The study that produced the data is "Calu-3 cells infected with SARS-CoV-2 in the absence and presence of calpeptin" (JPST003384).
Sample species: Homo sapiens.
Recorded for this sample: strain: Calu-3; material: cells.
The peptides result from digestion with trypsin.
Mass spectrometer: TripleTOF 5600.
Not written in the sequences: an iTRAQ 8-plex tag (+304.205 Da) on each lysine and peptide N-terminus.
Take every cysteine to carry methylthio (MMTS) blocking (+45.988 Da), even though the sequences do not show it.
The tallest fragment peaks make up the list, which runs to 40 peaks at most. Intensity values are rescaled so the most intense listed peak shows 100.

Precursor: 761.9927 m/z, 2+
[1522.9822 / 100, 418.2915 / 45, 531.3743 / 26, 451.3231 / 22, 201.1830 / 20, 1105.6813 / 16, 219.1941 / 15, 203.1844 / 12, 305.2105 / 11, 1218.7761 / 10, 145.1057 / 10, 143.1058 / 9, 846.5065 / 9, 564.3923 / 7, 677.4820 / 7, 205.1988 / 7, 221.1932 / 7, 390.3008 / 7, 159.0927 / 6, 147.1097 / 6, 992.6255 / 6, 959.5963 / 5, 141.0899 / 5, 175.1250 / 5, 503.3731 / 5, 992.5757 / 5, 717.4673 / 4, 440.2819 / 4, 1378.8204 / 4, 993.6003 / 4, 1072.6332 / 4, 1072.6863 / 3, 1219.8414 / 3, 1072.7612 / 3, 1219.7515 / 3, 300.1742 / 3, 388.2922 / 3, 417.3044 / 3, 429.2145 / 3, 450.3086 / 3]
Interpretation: IIWELIK
Conf.: secure, 98%
Intensity explained: 62% | Bond coverage: 6 of 6 | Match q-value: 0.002 | Source protein: Isocitrate dehydrogenase [NADP] cytoplasmic (IDH1, O75874) | Residues: 21-27 | Precursor neutral mass: 1521.971 Da | Residues whose order the peaks leave open: none
Fragment ions:
1522.9822  prec
418.2915  b1
531.3743  b2
451.3231  y1
1105.6813  y6
846.5065  b4
564.3923  y2
677.4820  y3
390.3008  a1
159.0927  imm. W
992.6255  y5
959.5963  b5
717.4673  b3
1072.6863  b6
429.2145  int. IWE